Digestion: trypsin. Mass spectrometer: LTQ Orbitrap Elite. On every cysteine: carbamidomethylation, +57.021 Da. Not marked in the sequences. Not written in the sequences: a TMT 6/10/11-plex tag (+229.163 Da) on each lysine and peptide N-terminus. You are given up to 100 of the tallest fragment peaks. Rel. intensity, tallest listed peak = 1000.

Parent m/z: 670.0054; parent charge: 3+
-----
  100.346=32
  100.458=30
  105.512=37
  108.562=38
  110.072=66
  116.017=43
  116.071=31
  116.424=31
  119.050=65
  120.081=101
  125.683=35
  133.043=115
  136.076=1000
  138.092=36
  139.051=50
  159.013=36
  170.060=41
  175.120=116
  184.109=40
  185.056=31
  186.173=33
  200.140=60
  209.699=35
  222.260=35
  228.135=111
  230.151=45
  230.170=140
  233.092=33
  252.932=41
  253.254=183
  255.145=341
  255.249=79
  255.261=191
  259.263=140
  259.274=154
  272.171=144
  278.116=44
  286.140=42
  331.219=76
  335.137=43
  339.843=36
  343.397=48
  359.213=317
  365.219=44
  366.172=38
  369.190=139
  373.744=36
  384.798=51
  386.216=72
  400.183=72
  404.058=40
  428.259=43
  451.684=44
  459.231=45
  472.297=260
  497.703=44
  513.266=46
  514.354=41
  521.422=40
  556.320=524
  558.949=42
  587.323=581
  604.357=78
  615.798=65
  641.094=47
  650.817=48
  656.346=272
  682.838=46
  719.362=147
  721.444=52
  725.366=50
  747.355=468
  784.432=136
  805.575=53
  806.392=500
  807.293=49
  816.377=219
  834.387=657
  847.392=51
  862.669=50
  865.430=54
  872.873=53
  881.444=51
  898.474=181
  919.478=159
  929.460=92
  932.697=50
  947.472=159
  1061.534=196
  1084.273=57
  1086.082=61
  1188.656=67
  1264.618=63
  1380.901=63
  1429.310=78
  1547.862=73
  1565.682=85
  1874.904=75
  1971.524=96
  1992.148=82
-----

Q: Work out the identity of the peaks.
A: 133.043 Imm-C(cam), 136.076 Imm-Y, 175.120 y1, 200.140 NL-CO internal, 228.135 NL internal, 230.170 whole tag, 255.145 y2-NH3, 272.171 y2, 278.116 YN internal, 286.140 LDG internal, 331.219 a1, 359.213 b1, 369.190 y3-NH3, 386.216 y3, 400.183 NLDG internal, 472.297 b2, 556.320 y5, 587.323 b3, 719.362 a4, 747.355 b4, 784.432 y7, 806.392 a5, 816.377 b5-H2O, 834.387 b5, 881.444 y8-NH3, 898.474 y8, 919.478 a6, 929.460 b6-H2O, 947.472 b6, 1061.534 y9

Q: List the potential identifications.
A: EIDCSIYNLDGINPR 0.99

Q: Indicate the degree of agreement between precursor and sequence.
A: Calculated m/z 670.0051 implies an error of +0.5 ppm.

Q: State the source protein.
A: glutamate dehydrogenase [NAD(P)(+)] (MGAL_10B037537, A0A8B6DR79), residues 316 to 330.

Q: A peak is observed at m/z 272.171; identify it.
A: Peak at m/z 272.171, assigned y2: the last 2 residues (PR), charge 1+.

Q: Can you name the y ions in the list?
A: y1, y2, y3, y5, y7, y8 and y9.